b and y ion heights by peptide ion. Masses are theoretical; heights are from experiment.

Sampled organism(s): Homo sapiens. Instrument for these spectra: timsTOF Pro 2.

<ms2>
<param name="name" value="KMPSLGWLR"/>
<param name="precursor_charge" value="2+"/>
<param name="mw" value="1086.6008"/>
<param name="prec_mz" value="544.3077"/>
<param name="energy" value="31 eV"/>
<mz_values>828.473 731.420 644.388 531.304 260.143 444.228 959.513 474.282 357.195</mz_values>
<intensity_values>999 573 521 514 433 367 191 95 81</intensity_values>
<annotation>"y7" "y6" "y5" "y4" "b2" "b4" "y8" "y3" "b3"</annotation>
</ms2>

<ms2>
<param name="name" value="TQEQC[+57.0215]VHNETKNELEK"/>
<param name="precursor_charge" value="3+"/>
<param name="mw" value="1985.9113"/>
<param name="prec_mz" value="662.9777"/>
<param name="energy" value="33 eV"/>
<mz_values>621.310 814.888 552.780 359.156 1104.553 879.410 670.844 632.325 431.237 518.282 990.510</mz_values>
<intensity_values>999 746 662 349 277 265 253 156 132 132 120</intensity_values>
<annotation>"y10++" "y13++" "y9++" "b3" "y9" "y14++" "y11++" "y5" "y7++" "y4" "y8"</annotation>
</ms2>

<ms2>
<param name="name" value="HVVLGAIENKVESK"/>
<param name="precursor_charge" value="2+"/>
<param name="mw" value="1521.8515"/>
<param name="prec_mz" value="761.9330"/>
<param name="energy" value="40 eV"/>
<mz_values>1286.731 1074.579 1187.663 336.203 577.346 237.135 819.472 363.187 690.430 704.394 1017.557 462.256 506.309 590.351 946.520 1061.610 234.145 449.287 833.436 1160.679 1289.721 1385.800</mz_values>
<intensity_values>999 821 775 747 663 607 541 523 514 514 514 495 439 318 318 233 196 140 121 121 112 93</intensity_values>
<annotation>"y12" "y10" "y11" "b3" "b6" "b2" "b8" "y3" "b7" "y6" "y9" "y4" "b5" "y5" "y8" "b10" "y2" "b4" "y7" "b11" "b12" "y13"</annotation>
</ms2>

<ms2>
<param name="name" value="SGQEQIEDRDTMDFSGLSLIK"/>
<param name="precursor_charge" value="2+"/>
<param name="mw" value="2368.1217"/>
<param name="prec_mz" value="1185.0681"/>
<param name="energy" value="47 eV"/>
<mz_values>643.305 1505.617 530.221 717.451 1158.502 864.519</mz_values>
<intensity_values>999 999 631 631 342 263</intensity_values>
<annotation>"b6" "b13" "b5" "y7" "b10" "y8"</annotation>
</ms2>

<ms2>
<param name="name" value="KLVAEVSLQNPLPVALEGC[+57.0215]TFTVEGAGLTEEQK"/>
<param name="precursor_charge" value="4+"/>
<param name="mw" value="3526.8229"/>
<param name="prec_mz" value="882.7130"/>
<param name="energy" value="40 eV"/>
<mz_values>1082.620 1020.483 341.255 541.814 590.340 747.388 804.410 275.171 533.257 1118.544 1179.673 1160.579 640.403 932.468 1184.633 646.882 404.214 1061.511 1261.627 541.334 863.901 875.447 968.578 930.035 1292.757 1327.199 634.304 840.519</mz_values>
<intensity_values>999 960 871 781 730 692 577 563 563 563 538 512 474 448 410 384 371 371 333 320 320 295 282 269 269 166 141 141</intensity_values>
<annotation>"b10" "y19++" "b3" "b10++" "b11++" "y6" "y7" "y2" "y4" "y21++" "b11" "y11" "b6" "y9" "b22++" "b12++" "y3" "y10" "y12" "b5" "y16++" "y8" "b9" "b18++" "b12" "b25++" "y5" "b8"</annotation>
</ms2>

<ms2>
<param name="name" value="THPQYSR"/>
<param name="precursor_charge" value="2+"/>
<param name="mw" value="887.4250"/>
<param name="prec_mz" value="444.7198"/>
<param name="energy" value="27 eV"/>
<mz_values>650.326 262.151 239.114 553.273 425.214</mz_values>
<intensity_values>999 463 292 268 229</intensity_values>
<annotation>"y5" "y2" "b2" "y4" "y3"</annotation>
</ms2>

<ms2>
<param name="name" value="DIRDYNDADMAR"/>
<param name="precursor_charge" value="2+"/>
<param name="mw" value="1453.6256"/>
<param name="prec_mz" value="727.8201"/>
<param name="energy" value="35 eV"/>
<mz_values>377.197 1078.444 563.261 246.156 892.380 500.246 963.417 1280.521 1209.484 175.119 663.310 955.394 678.288</mz_values>
<intensity_values>999 452 402 307 190 173 145 140 134 123 61 61 56</intensity_values>
<annotation>"y3" "b9" "y5" "y2" "b7" "b4" "b8" "b11" "b10" "y1" "b5" "y8" "y6"</annotation>
</ms2>